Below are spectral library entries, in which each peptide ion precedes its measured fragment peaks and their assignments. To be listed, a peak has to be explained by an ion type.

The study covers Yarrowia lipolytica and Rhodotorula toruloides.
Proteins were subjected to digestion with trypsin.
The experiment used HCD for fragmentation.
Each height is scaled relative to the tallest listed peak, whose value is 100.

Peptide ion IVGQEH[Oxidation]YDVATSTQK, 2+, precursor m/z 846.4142
110.070/7 (immonium H)
129.102/12 (y1-H2O)
147.113/10 (y1)
185.164/55 (a2)
186.087/18 (int. GQ)
213.159/25 (b2)
258.144/12 (y2-NH3)
275.170/12 (y2)
315.128/9 (int. GQE)
376.219/22 (y3)
463.252/44 (y4)
468.184/17 (int. GQEH[Oxidation])
564.297/53 (y5)
635.335/73 (y6)
702.819/30 (y12-H2O 2+)
731.329/17 (y13-H2O 2+)
734.403/25 (y7)
740.338/100 (y13 2+)
789.871/47 (y14 2+)
849.428/24 (y8)
1012.491/29 (y9)
1148.510/33 (y10-NH3)
1165.553/26 (y10)
1276.568/12 (y11-H2O)
1294.588/58 (y11)
1479.668/64 (y13)
Reliability: strong, 90%

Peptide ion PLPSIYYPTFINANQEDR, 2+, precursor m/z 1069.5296
120.080/1 (immonium F)
136.075/1 (immonium Y)
167.081/3 (int. PS-H2O)
175.119/3 (y1)
183.149/8 (a2)
185.091/5 (int. PS)
211.144/7 (b2)
280.165/12 (int. LPS-H2O)
298.176/9 (int. LPS)
377.218/3 (b4-H2O)
395.227/4 (b4)
461.240/10 (int. PSIY)
480.316/3 (a5)
490.304/6 (b5-H2O)
508.313/4 (b5)
624.303/10 (int. PSIYY)
643.380/3 (a6)
652.815/2 (y11 2+)
661.295/2 (y5)
671.377/7 (b6)
732.329/3 (y6)
806.443/5 (a7)
816.422/2 (b7-H2O)
834.438/8 (b7)
846.372/7 (y7)
959.455/5 (y8)
964.463/28 (y16 2+)
1021.001/2 (y17 2+)
1106.520/3 (y9)
1207.569/5 (y10)
1286.611/2 (y11-H2O)
1287.588/3 (y11-NH3)
1304.621/100 (y11)
1467.685/31 (y12)
1630.743/29 (y13)
1743.830/3 (y14)
1830.906/2 (b16-H2O)
1927.918/6 (y16)
Reliability: very strong, 99%

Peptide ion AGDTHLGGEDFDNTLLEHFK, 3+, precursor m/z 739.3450
110.070/10 (immonium H)
120.080/69 (immonium F)
147.112/13 (y1)
230.075/9 (int. DN)
235.107/32 (int. DF-CO)
263.101/10 (int. DF)
294.180/20 (y2)
431.239/25 (y3)
444.253/16 (y7 2+)
454.205/9 (a5)
477.201/19 (b10 2+)
482.198/23 (b5)
501.275/17 (y8 2+)
549.781/13 (y9-H2O 2+)
558.787/37 (y9 2+)
560.282/33 (y4)
567.289/12 (a6)
595.282/32 (b6)
623.809/8 (y10-NH3 2+)
632.321/21 (y10 2+)
652.305/9 (b7)
665.271/13 (b13 2+)
673.366/70 (y5)
706.786/20 (b14-H2O 2+)
715.798/18 (b14 2+)
733.344/47 (parent-H2O 3+)
786.449/54 (y6)
802.375/7 (y14-H2O 2+)
811.377/39 (y14 2+)
838.371/22 (b9)
867.918/18 (y15 2+)
887.497/63 (y7)
936.444/15 (y16 2+)
953.394/100 (b10)
961.919/11 (b18 2+)
1001.537/18 (y8)
1044.481/8 (y18 2+)
1072.465/10 (a11)
1098.555/10 (y9-H2O)
1099.542/13 (y9-NH3)
1100.464/52 (b11)
1116.567/60 (y9)
1329.531/14 (b13)
Reliability: very strong, 99%